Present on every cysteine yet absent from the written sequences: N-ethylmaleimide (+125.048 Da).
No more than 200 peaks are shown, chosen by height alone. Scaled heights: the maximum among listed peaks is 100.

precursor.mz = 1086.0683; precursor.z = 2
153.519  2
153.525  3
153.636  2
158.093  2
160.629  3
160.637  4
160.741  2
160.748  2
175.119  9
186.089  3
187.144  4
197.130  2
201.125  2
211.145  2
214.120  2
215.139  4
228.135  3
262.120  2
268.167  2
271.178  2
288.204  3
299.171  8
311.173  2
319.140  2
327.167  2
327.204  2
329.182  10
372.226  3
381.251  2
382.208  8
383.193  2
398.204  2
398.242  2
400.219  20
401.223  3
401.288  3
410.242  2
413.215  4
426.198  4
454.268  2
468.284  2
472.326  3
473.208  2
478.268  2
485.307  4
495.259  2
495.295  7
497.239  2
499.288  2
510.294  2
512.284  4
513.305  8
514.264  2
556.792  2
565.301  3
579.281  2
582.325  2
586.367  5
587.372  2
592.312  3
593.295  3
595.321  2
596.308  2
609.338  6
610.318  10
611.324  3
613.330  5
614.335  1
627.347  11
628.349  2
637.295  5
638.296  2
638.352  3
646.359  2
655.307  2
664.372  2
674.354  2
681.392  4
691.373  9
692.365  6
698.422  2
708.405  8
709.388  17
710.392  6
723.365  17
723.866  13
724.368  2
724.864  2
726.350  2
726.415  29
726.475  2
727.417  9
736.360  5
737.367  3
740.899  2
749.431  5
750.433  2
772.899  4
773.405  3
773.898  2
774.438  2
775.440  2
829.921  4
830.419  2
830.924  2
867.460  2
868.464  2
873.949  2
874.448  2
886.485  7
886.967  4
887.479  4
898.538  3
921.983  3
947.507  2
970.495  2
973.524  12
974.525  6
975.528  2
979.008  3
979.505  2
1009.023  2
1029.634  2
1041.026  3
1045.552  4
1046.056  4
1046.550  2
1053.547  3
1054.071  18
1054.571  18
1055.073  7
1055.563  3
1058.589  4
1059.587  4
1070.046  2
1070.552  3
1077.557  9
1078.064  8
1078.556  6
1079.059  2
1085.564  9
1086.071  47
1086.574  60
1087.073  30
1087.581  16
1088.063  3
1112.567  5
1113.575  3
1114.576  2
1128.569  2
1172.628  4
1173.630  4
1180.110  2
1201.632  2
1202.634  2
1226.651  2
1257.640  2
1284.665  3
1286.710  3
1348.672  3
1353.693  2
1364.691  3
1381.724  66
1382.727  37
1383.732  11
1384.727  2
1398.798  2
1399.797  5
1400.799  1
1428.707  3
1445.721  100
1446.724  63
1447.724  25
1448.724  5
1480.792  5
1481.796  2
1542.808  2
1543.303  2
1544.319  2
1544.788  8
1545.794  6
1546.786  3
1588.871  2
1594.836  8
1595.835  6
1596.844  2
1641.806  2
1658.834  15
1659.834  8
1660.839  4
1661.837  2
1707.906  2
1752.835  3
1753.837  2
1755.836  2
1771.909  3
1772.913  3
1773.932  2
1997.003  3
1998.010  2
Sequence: TLNALNVPM(+15.99)DISHYNALLR
Conf.: confident
Modified residues: oxidation on M9; Molecular formula: C95H155N27O29S; Monoisotopic mass: 2170.1205 Da; Mass error: +0.7 ppm; Explained intensity: 79%; Backbone bonds with an ion: 16 of 18; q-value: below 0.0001; Source protein: Leucine-rich PPR motif-containing protein, mitochondrial (bsf, Q9VJ86); Protein positions: 130-148; Neutral mass: 2170.122 Da
Peak labels: 158.093: y1-NH3, 175.119: y1, 186.089: internal-NA, 187.144: a2, 197.130: b2-H2O, 201.125: internal-IS, 214.120: internal-NV, 215.139: b2, 228.135: internal-LN, 271.178: y2-NH3, 288.204: y2, 299.171: internal-LNA, 311.173: b3-H2O, 327.204: internal-LNV, 329.182: b3, 372.226: a4, 382.208: b4-H2O, 383.193: b4-NH3, 398.242: internal-ALNV, 400.219: b4, 401.223: b4+i, 401.288: y3, 413.215: internal-NALN, 472.326: y4, 473.208: internal-PM(+15.99)DI, 485.307: a5, 495.295: b5-H2O, 513.305: b5, 586.367: y5, 587.372: y5+i, 592.312: y10-H2O^2, 609.338: b6-H2O, 610.318: b6-NH3, 611.324: b6-NH3+i, 627.347: b6, 628.349: b6+i, 698.422: a7, 708.405: b7-H2O, 709.388: b7-NH3, 710.392: b7-NH3+i, 723.365: y12^2, 723.866: y12^2+i, 724.368: y12^2+2i, 724.864: y12^2+3i, 726.415: b7, 727.417: b7+i, 740.899: y13-CH4SO^2, 749.431: y6, 750.433: y6+i, 772.899: y13^2, 773.405: y13^2+i, 829.921: y14^2, 830.419: y14^2+i, 830.924: y14^2+2i, 886.485: y7, 921.983: y16^2, 970.495: b9, 973.524: y8, 974.525: y8+i, 975.528: y8+2i, 979.008: y17^2, 979.505: y17^2+i, 1054.071: precursor-CH4SO^2, 1054.571: precursor-CH4SO^2+i, 1055.073: precursor-CH4SO^2+2i, 1077.557: precursor-NH3^2, 1078.064: precursor-NH3^2+i, 1086.071: precursor^2, 1086.574: precursor^2+i, 1087.073: precursor^2+2i, 1087.581: precursor^2+3i, 1201.632: y10, 1202.634: y10+i, 1284.665: y11-CH4SO, 1348.672: y11, 1381.724: y12-CH4SO, 1382.727: y12-CH4SO+i, 1383.732: y12-CH4SO+2i, 1384.727: y12-CH4SO+3i, 1428.707: y12-NH3, 1445.721: y12, 1446.724: y12+i, 1447.724: y12+2i, 1448.724: y12+3i, 1480.792: y13-CH4SO, 1481.796: y13-CH4SO+i, 1544.788: y13, 1545.794: y13+i, 1546.786: y13+2i, 1594.836: y14-CH4SO, 1595.835: y14-CH4SO+i, 1596.844: y14-CH4SO+2i, 1641.806: y14-NH3, 1658.834: y14, 1659.834: y14+i, 1660.839: y14+2i, 1661.837: y14+3i, 1752.835: b16-H2O, 1753.837: b16-H2O+i, 1771.909: y15, 1772.913: y15+i, 1997.003: b18, 1998.010: b18+i

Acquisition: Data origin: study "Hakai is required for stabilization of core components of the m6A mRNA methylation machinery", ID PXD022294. The material is from Drosophila melanogaster. Sample conditions: strain: S2R+; material: cells; genotype: control knockdown (lacZ dsRNA). Proteins were digested with trypsin. Instrument and fragmentation method: Q Exactive Plus, HCD.